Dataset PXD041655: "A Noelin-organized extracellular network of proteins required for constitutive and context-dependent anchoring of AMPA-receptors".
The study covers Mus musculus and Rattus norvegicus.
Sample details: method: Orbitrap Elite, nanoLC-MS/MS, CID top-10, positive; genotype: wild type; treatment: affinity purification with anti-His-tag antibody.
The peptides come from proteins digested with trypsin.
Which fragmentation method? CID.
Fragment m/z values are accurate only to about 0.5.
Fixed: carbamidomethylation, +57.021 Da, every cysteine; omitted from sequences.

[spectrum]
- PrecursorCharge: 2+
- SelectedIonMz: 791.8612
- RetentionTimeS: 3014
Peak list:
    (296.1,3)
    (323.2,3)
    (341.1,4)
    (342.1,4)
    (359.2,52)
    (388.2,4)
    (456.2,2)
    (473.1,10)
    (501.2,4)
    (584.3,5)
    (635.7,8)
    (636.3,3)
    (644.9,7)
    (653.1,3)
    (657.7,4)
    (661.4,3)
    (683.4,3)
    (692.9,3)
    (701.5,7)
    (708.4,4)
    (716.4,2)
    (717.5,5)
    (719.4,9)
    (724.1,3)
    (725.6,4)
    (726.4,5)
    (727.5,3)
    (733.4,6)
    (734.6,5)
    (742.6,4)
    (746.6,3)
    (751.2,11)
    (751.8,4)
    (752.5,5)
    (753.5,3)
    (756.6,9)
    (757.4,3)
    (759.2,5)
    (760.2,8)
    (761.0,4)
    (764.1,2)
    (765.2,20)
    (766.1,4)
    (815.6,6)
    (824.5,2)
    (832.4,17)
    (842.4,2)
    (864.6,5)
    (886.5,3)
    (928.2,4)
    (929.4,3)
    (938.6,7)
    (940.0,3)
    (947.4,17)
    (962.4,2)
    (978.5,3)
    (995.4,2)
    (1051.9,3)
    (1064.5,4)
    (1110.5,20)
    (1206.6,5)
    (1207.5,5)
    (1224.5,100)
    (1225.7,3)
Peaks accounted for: {"359.2": "y3", "388.2": "b3", "456.2": "y4-NH3", "473.1": "y4", "501.2": "b4", "636.3": "y5", "719.4": "b6", "751.2": "y6", "832.4": "b7", "947.4": "b8", "978.5": "y8-NH3", "995.4": "y8", "1064.5": "y9-H2O", "1110.5": "b9", "1206.6": "b10-H2O", "1207.5": "b10-NH3", "1224.5": "b10", "1225.7": "b10 M+1"}
Call: YSHISMLDYNPKD
Match confidence: very strong, 99%
Chemical formula: C70H103N17O23S
Mass error: -3.5 ppm
Backbone bonds with an ion: 8 of 12
Measured neutral mass: 1581.708 Da
Specificity: one end was not made by the enzyme